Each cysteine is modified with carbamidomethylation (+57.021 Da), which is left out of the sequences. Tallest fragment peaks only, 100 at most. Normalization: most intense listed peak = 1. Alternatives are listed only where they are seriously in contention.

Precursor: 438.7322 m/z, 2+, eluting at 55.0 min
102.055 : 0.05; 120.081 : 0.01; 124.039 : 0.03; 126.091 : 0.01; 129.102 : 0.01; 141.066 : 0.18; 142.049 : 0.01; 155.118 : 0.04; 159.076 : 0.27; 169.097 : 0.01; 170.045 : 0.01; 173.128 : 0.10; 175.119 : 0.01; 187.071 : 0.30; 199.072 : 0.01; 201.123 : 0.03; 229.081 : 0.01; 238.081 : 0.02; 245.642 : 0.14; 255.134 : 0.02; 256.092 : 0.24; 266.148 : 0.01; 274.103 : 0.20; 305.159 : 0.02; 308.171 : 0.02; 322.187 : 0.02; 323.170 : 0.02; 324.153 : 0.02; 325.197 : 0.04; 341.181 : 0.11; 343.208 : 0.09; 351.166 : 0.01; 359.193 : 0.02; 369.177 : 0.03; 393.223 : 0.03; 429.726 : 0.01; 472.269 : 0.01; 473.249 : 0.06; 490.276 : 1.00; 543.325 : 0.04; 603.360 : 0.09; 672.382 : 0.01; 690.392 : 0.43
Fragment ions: 102.055 [imm E], 120.081 [imm F], 159.076 [a2], 169.097 [int PA], 173.128 [int SL-CO], 187.071 [b2], 201.123 [int SL], 245.642 [y4++], 256.092 [b3-H2O], 274.103 [b3], 305.159 [y2-NH3], 322.187 [y2], 325.197 [int PAR], 369.177 [b4-H2O], 393.223 [y3], 429.726 [prec-H2O++], 472.269 [y4-H2O], 473.249 [y4-NH3], 490.276 [y4], 603.360 [y5], 672.382 [y6-H2O], 690.392 [y6]
Best match: GESLPARF
Assignment confidence: 99%
Close rivals: none
Mods: none
Formula: C39H61N11O12
Error: -0.3 ppm
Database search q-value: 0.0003
Species: Homo sapiens
Measured neutral mass: 875.450 Da
Stretches of unproven order: G1-E2, R7-F8

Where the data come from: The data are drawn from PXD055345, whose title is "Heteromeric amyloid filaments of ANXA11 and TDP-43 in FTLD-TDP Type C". The sample comes from Homo sapiens. Recorded for this sample: material: prefrontal cortex, sarkosyl-insoluble filament extract; clinical group: FTLD-TDP type C; extract: sarkosyl-insoluble, chymotrypsin digest; fraction: 1. The digestion used chymotrypsin. MS/MS on Q Exactive Plus, fragmentation by HCD.